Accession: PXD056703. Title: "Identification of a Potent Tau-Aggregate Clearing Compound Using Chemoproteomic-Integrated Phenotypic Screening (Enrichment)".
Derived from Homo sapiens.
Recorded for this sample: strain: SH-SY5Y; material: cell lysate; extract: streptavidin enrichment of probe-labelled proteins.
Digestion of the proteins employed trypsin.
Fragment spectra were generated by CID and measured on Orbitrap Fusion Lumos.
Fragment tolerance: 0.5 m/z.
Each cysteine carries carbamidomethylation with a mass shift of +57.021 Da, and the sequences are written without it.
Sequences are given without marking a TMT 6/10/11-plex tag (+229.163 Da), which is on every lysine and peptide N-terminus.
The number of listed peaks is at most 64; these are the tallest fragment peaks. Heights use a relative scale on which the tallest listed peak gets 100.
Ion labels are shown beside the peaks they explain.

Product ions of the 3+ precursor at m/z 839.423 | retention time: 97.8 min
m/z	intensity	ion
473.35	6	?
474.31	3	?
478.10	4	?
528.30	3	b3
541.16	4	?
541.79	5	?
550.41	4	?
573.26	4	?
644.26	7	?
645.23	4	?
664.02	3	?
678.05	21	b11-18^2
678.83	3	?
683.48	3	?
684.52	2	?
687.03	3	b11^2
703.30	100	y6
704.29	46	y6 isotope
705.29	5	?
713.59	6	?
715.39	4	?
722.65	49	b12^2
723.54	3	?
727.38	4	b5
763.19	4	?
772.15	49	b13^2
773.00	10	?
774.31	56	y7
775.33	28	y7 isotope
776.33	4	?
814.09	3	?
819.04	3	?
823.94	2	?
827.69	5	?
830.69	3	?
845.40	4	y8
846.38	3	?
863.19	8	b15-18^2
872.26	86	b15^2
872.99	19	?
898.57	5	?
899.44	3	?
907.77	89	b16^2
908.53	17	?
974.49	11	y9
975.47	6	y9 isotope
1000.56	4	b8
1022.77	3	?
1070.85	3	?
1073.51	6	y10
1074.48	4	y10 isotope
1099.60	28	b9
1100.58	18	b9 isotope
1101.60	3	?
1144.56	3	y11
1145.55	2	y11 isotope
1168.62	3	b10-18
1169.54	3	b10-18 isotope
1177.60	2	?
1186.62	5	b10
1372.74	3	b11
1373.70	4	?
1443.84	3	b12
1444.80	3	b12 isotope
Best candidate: GLQAQDGTVSWAVEAAPQTSDR
Match confidence: very strong, 99%
PTMs: only the fixed ones
Theoretical neutral mass: 2515.2506 Da
Intensity explained: 80%
Backbone bonds with an ion: 11 of 21
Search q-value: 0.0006
Source protein: NAC-alpha domain-containing protein 1 (NACAD, O15069)
Position in protein: 433-454
Residues whose order the peaks leave open: G1-Q3, A4-Q5, D6-T8, P17-R22